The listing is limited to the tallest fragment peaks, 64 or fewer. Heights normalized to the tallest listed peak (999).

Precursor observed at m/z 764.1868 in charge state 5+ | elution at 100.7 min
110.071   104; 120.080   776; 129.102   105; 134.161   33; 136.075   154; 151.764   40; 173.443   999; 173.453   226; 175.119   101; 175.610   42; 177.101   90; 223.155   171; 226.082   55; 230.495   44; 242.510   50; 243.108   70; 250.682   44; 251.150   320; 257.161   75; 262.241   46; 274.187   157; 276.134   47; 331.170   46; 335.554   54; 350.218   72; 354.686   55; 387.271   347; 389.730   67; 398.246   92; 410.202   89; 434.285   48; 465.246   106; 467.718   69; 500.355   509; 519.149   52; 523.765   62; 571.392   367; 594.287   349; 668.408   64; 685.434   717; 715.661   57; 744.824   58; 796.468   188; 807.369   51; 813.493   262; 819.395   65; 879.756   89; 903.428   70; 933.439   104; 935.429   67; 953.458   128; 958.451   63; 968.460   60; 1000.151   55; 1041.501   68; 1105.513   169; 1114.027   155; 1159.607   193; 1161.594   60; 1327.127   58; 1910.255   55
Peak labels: 175.119 is y1 +R, 274.187 is y2 +V, 387.271 is y3 +I, 500.355 is y4 +L, 250.682 is y4^2, 571.392 is y5 +A, 685.434 is y6 +N, 813.493 is y7 +Q, 251.150 is b2 +HL, 350.218 is b3 +V, 175.610 is b3^2, 465.246 is b4 +D, 594.287 is b5 +E, 819.395 is b7 +PQ, 410.202 is b7^2, 933.439 is b8 +N, 523.765 is b9^2 +L, 1159.607 is b10 +I, 903.428 is b15^2, 1105.513 is b18^2 +QFE, 879.756 is b22^3, 257.161 is y2-NH3, 668.408 is y6-NH3, 796.468 is y7-NH3, 958.451 is b16-H2O^2, 223.155 is a2, 243.108 is QN internal, 276.134 is QF internal, 519.149 is QN(deam)C(cam)D internal, 110.071 is H immonium, 120.080 is F immonium, 136.075 is Y immonium
Leading candidate: HLVDEPQNLIKQN(deam)C(cam)DQFEKLGEYGFQNALIVR
Probability correct: 60%
Competing matches: HLVDEPQNLIKQ(deam)NC(cam)DQFEKLGEYGFQNALIVR (prob. 30%)
Protein match: Albumin (ALB, P02769)
Position in protein: 402-433
Taxon: Bos taurus
Observed mass: 3815.898 Da

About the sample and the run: The sample was obtained from Homo sapiens. Sample conditions: run type: medium control; material: liver extracellular matrix hydrogel without cells; medium: human liver extracellular matrix hydrogel. Proteins were subjected to digestion with trypsin. The fragmentation method was HCD, and the measurements were made on Orbitrap Fusion.